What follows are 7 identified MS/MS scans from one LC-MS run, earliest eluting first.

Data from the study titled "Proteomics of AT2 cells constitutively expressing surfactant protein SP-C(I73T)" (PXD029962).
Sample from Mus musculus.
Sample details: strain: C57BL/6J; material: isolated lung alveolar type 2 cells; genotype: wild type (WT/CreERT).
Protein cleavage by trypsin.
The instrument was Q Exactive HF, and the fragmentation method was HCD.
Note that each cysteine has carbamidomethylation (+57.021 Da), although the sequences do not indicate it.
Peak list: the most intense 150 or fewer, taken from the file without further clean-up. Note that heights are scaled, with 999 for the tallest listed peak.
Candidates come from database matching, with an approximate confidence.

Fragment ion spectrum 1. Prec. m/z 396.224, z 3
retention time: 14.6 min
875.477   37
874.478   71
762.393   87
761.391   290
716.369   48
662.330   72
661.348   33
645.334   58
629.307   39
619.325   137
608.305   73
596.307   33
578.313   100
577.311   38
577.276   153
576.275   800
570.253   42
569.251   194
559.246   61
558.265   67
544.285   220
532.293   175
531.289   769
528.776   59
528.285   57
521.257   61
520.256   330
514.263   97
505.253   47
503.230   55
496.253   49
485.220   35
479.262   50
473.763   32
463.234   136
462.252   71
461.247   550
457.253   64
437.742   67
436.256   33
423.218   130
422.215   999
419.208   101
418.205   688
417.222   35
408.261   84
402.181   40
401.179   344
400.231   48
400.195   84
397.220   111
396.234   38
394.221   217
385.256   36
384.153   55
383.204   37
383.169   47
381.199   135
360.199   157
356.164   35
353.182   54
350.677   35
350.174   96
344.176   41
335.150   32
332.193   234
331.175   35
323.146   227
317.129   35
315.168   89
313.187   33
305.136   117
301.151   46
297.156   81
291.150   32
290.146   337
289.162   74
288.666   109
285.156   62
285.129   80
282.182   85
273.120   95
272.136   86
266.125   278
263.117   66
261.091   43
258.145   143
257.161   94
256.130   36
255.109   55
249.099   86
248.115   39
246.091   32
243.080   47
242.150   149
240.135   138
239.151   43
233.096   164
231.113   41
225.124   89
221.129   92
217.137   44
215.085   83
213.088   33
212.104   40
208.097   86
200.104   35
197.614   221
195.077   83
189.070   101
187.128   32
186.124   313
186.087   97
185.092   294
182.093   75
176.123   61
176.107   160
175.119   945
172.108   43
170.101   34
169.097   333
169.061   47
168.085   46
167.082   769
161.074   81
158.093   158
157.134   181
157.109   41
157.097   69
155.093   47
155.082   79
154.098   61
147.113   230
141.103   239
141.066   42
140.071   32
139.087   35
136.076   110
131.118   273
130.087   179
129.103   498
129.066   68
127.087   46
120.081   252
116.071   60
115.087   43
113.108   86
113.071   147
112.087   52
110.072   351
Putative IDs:
- QALLTELENR, probability 90%
Calculated mass: 1185.6354 Da
Bonds covered: 7 of 9
Protein's organism: Mus musculus
Interpreted peaks: 175.119 = y1 | 531.289 = y4 | 418.205 = y3 | 401.179 = y3-NH3 | 761.391 = y6 | 532.293 = y4 13C | 158.093 = y1-NH3 | 381.199 = y6^2 | 419.208 = y3 13C | 514.263 = y4-NH3 | 762.393 = y6 13C | 272.136 = y2-NH3 | 408.261 = b4-H2O | 400.195 = y3-H2O | 182.093 = b2-H2O | 289.162 = y2 | 874.478 = y7 | 437.742 = y7^2 | 176.123 = y1 13C | 112.087 = immonium R-NH3 | 172.108 = a2 | 157.109 = y1-H2O | 402.181 = y3-NH3 13C | 875.477 = y7 13C | 200.104 = b2 | 313.187 = b3

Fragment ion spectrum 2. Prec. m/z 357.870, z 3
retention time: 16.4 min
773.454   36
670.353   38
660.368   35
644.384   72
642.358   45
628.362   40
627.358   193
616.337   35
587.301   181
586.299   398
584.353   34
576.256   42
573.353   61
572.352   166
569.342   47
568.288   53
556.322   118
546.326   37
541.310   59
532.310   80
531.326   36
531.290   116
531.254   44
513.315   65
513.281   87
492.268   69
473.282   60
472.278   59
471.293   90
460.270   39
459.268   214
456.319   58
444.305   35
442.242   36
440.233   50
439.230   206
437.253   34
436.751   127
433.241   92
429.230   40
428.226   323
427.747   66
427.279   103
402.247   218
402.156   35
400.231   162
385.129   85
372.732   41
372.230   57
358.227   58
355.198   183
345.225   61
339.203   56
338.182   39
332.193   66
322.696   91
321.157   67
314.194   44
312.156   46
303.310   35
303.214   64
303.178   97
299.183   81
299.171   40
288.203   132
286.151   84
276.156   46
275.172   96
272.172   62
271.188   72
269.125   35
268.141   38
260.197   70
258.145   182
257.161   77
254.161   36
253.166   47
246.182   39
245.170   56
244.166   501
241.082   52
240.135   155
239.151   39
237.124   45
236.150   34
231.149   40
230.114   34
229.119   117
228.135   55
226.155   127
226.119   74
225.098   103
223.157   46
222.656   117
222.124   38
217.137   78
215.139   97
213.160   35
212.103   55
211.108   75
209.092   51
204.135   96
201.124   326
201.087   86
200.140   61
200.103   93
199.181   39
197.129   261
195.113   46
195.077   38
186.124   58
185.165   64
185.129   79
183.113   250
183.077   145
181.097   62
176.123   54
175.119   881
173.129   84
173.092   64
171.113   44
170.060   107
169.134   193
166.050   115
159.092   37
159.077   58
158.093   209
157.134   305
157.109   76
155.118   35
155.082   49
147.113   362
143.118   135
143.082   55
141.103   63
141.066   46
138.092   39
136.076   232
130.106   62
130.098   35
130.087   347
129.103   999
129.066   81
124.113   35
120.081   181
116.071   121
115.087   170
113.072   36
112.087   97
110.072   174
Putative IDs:
- RAAELEVQR, probability 95%
Calculated mass: 1070.5833 Da
Bonds covered: 6 of 8
Protein's organism: Mus musculus
Interpreted peaks: 175.119 = y1 | 428.226 = b4 | 402.247 = y3 | 158.093 = y1-NH3 | 400.231 = a4 | 531.290 = y4 | 112.087 = immonium R-NH3 | 303.178 = y2 | 513.281 = y4-H2O | 286.151 = y2-NH3 | 299.183 = b3 | 157.109 = y1-H2O | 271.188 = a3 | 513.315 = a5 | 541.310 = b5 | 176.123 = y1 13C | 642.358 = a6 | 429.230 = b4 13C | 670.353 = b6

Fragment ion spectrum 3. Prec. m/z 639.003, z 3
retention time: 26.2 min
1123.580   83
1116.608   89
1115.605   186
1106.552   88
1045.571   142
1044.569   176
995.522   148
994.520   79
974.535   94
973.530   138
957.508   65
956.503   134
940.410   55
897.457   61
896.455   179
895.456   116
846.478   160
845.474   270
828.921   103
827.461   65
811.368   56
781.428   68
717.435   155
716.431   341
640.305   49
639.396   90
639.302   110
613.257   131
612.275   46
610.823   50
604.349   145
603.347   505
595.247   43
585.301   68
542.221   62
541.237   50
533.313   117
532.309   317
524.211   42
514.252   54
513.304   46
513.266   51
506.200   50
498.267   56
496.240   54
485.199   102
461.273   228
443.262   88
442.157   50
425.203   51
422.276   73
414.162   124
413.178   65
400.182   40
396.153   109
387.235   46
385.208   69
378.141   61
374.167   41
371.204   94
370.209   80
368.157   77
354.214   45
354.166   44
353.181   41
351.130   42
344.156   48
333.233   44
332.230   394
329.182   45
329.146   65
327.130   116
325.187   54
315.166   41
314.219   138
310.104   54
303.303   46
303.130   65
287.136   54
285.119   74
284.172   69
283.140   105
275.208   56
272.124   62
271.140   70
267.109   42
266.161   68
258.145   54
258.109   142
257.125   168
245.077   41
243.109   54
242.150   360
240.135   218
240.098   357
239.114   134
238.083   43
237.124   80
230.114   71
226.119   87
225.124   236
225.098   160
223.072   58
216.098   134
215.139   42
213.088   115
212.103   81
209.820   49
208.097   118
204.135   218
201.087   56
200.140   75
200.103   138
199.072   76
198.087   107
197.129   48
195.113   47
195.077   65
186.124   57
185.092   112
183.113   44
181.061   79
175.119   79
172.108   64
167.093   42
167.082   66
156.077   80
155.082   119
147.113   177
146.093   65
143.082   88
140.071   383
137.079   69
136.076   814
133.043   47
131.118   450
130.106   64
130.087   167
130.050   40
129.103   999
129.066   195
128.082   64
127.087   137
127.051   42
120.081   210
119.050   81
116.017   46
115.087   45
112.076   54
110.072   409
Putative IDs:
- LQQQSSQAAQELAAEKGK, probability 99%
Calculated mass: 1913.9807 Da
Bonds covered: 15 of 17
Protein's organism: Mus musculus
Interpreted peaks: 129.103 = y1-H2O | 603.347 = y6 | 332.230 = y3 | 242.150 = b2 | 716.431 = y7 | 532.309 = y5 | 845.474 = y8 | 225.124 = b2-NH3 | 461.273 = y4 | 204.135 = y2 | 1115.605 = y11 | 147.113 = y1 | 1044.569 = y10 | 130.087 = y1-NH3 | 846.478 = y8 13C | 717.435 = y7 13C | 604.349 = y6 13C | 1045.571 = y10 13C | 314.219 = y3-H2O | 973.530 = y9 | 956.503 = y9-NH3 | 533.313 = y5 13C | 828.921 = y16-NH3^2 | 974.535 = y9 13C | 1116.608 = y11 13C | 443.262 = y4-H2O | 370.209 = b3 | 285.119 = int QSS-H2O | 271.140 = int QAA | 385.208 = int ELAA | 585.301 = b5 | 957.508 = y9-NH3 13C | 827.461 = y8-H2O | 303.130 = int QSS | 329.146 = int AQE | 130.106 = y1-H2O 13C | 272.124 = int AAE | 186.124 = y2-H2O | 498.267 = b4 | 258.145 = y5-NH3^2 | 287.136 = int SQA | 344.156 = int QQS | 329.182 = int AEK | 333.233 = y3 13C | 353.181 = b3-NH3 | 315.166 = int EKG | 374.167 = int SSQA | 400.182 = int AAQE

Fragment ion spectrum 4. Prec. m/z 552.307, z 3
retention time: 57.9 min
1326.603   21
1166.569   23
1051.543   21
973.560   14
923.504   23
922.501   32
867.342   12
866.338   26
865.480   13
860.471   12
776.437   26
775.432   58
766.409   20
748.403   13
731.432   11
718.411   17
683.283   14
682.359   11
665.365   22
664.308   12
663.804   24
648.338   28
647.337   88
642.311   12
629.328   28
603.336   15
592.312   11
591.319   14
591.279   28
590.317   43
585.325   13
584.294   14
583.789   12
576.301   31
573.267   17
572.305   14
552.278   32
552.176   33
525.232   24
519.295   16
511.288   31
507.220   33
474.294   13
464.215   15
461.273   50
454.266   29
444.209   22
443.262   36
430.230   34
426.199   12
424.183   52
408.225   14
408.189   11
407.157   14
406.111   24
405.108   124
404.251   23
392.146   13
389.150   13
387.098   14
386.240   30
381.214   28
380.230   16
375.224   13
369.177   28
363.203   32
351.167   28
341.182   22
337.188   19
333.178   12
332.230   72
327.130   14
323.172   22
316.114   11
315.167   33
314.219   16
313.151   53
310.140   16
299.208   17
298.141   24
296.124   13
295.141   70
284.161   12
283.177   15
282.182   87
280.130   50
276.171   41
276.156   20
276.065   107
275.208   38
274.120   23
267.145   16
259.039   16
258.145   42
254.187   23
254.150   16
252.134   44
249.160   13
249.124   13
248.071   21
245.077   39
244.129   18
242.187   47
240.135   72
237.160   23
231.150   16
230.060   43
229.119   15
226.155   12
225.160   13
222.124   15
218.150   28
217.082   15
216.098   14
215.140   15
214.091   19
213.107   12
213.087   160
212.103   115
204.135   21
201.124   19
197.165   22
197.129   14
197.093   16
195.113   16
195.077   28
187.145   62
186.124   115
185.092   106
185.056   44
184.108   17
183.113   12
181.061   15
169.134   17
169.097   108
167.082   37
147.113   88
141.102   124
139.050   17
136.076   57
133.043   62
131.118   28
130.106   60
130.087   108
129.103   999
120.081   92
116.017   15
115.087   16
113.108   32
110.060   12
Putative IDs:
- KFSGVYLEKEVVEK, probability 90%
Calculated mass: 1653.8978 Da
Bonds covered: 11 of 13
Protein's organism: Mus musculus
Interpreted peaks: 129.103 = y1-H2O | 130.087 = y1-NH3 | 120.081 = immonium F | 147.113 = y1 | 130.106 = y1-H2O 13C | 136.076 = immonium Y | 258.145 = y2-H2O | 276.171 = b2 | 363.203 = b3 | 276.156 = y2 | 519.295 = b5 | 603.336 = y5 | 973.560 = y8 | 375.224 = y3 | 474.294 = y4 | 585.325 = y5-H2O | 860.471 = y7 | 682.359 = b6 | 731.432 = y6

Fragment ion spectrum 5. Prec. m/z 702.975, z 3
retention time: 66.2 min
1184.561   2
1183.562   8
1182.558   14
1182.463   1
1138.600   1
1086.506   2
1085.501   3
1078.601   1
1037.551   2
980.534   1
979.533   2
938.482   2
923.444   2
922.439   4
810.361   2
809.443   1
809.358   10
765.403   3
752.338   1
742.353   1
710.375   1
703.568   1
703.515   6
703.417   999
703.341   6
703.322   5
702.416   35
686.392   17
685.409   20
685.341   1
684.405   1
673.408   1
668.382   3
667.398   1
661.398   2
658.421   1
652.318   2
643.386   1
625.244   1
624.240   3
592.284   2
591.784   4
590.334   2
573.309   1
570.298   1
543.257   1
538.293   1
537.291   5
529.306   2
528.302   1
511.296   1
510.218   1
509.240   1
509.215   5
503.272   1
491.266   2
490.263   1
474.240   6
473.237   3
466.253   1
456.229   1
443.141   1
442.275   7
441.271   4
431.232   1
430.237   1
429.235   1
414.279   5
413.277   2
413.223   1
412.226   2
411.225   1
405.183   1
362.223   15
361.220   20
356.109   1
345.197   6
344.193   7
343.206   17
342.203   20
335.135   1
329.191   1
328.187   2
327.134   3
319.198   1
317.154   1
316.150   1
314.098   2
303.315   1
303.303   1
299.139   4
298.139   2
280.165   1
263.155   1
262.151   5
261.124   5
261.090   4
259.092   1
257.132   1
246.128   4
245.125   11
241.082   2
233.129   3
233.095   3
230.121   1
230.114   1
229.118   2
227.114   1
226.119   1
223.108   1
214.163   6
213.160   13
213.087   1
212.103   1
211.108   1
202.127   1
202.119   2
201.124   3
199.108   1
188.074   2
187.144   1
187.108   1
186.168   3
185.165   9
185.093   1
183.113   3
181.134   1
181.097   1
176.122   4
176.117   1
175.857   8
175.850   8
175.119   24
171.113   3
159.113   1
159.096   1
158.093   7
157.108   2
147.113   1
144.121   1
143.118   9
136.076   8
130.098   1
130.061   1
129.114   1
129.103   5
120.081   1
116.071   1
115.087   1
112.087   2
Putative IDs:
- GIMEEDSYPYIGKDSSCR, probability 99%
Calculated mass: 2105.9034 Da
Bonds covered: 9 of 17
Protein's organism: Mus musculus
Interpreted peaks: 175.119 = y1 | 1182.558 = y10 | 809.358 = y7 | 143.118 = a2 | 136.076 = immonium Y | 1183.562 = y10 13C | 158.093 = y1-NH3 | 509.215 = y4 | 922.439 = y8 | 591.784 = y10^2 | 171.113 = b2 | 624.240 = y5 | 1085.501 = y9 | 157.108 = y1-H2O | 810.361 = y7 13C | 1184.561 = y10 13C2 | 592.284 = y10^2 13C | 1086.506 = y9 13C | 112.087 = immonium R-NH3 | 923.444 = y8 13C | 431.232 = int PYIG | 510.218 = y4 13C | 752.338 = y6 | 543.257 = y9^2 | 129.114 = immonium R | 159.096 = y1-NH3 13C | 144.121 = a2 13C | 405.183 = y7^2 | 625.244 = y5 13C
Likely interfering peptide: GNPTVEVDLYTAK (2+, m/z 703.86): 147.113 = y1 | 319.198 = y3 | 710.375 = y6 | 809.443 = y7 | 938.482 = y8 | 1037.551 = y9 | 1138.600 = y10

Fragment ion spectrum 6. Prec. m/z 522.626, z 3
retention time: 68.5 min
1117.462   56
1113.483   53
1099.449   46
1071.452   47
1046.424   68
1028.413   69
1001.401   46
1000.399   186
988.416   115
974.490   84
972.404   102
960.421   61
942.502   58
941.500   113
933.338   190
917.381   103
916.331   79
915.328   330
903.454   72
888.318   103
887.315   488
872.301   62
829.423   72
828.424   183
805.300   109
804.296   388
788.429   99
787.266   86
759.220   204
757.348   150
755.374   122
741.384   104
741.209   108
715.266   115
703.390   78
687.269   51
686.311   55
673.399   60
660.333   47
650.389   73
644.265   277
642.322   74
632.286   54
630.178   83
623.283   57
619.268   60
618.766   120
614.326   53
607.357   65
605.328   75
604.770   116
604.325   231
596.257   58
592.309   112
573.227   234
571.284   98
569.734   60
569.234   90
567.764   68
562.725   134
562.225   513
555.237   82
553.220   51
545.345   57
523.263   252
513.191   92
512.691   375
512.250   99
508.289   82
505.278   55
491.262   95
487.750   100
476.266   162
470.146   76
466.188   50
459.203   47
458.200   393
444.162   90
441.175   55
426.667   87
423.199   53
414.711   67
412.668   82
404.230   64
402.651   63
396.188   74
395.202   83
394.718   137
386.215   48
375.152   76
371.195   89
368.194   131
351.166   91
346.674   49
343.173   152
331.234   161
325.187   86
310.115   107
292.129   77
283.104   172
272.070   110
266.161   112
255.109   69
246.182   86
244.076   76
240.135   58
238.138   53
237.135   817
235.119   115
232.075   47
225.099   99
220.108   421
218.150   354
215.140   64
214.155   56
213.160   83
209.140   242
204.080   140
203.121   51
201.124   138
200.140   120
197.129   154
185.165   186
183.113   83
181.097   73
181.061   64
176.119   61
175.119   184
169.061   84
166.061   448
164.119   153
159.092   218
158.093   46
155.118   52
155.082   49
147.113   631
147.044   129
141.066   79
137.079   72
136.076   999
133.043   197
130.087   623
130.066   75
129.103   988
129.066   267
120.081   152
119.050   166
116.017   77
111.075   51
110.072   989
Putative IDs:
- QGNILVISHQAVMR, probability 90%
Calculated mass: 1564.8508 Da
Bonds covered: 6 of 13
Interpreted peaks: 110.072 = immonium H | 604.325 = y5 | 175.119 = y1 | 828.424 = y7 | 283.104 = b3-NH3 | 476.266 = y4 | 941.500 = y8 | 741.384 = y6 | 371.195 = y6^2 | 169.061 = b2-NH3 | 395.202 = b4-H2O | 508.289 = b5-H2O | 605.328 = y5 13C | 396.188 = b4-NH3 | 829.423 = y7 13C | 414.711 = y7^2 | 607.357 = b6-H2O | 942.502 = y8 13C | 111.075 = immonium H 13C | 158.093 = a2

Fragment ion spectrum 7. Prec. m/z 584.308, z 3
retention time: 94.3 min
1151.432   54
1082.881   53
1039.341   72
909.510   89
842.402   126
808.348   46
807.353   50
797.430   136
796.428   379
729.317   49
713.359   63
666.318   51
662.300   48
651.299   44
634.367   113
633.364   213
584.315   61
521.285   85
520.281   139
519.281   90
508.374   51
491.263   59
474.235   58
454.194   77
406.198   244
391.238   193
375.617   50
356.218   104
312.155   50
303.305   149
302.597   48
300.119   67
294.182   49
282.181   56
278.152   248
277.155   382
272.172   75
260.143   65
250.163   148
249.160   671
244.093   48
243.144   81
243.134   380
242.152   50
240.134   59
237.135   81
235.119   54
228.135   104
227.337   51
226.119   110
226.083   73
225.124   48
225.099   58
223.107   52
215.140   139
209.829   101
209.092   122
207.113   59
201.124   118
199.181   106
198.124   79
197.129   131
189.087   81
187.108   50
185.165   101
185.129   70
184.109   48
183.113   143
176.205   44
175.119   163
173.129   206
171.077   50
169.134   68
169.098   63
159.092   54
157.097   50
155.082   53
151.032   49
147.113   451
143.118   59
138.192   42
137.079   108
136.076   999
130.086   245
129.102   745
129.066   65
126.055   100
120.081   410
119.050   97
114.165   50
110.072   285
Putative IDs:
- LNKENNELYLELMK, probability 99%
Calculated mass: 1749.8971 Da
Bonds covered: 9 of 13
Protein's organism: Mus musculus
Interpreted peaks: 136.076 = immonium Y | 129.102 = y1-H2O | 147.113 = y1 | 796.428 = y6 | 278.152 = y2 | 130.086 = y1-NH3 | 406.198 = int ELY | 633.364 = y5 | 391.238 = y3 | 520.281 = y4 | 797.430 = y6 13C | 842.402 = b7 | 634.367 = y5 13C | 137.079 = immonium Y 13C | 356.218 = int LEL | 228.135 = b2 | 519.281 = int ELYL | 909.510 = y7 | 521.285 = y4 13C | 260.143 = y2-H2O | 713.359 = b6